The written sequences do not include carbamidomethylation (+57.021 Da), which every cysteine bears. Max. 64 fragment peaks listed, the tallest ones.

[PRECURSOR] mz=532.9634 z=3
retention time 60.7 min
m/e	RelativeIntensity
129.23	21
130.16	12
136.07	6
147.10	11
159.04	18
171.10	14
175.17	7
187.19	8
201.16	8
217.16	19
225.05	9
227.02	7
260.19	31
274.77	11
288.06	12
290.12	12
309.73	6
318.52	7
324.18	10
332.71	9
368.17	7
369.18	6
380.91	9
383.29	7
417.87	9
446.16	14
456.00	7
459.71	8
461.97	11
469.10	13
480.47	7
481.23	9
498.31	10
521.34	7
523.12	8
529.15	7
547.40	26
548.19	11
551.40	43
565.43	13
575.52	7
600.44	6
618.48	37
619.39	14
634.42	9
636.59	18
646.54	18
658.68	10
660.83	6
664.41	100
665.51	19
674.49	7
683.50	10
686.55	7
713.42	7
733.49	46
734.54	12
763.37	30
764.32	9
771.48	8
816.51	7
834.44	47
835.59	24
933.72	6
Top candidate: GVSHVALVTDATWLK (99%)
Chemical formula: C73H117N19O21 | Calculated monoisotopic mass: 1595.8671 Da | Error: +0.8 ppm | Explained intensity: 59% | Backbone bonds with an ion: 10 of 14 | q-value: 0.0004 | Residues the ladder does not order: G1-V5
Peak identities: 129.23 a2 or y1-H2O, 147.10 y1, 159.04 imm W, 260.19 y2, 309.73 y5^2+, 332.71 b7^2+, 417.87 y7^2+, 446.16 y3, 480.47 b5, 481.23 y13^3+ or b10-H2O^2+, 547.40 y4, 551.40 b6, 618.48 y5, 619.39 y5 iso1, 664.41 b7, 665.51 b7 iso1, 733.49 y6, 734.54 y6 iso1, 763.37 b8, 764.32 b8 iso1, 816.51 y7-H2O, 834.44 y7, 835.59 y7 iso1, 933.72 y8

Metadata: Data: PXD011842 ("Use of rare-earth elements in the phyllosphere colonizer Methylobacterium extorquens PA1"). Derived from Methylorubrum extorquens PA1. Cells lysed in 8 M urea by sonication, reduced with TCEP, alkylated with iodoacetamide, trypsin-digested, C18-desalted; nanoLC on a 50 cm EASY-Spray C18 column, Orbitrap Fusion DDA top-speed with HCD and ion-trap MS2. The proteins had been digested by trypsin. Fragment spectra were generated by HCD and measured on Orbitrap Fusion. Fragment tolerance: 0.5 m/z.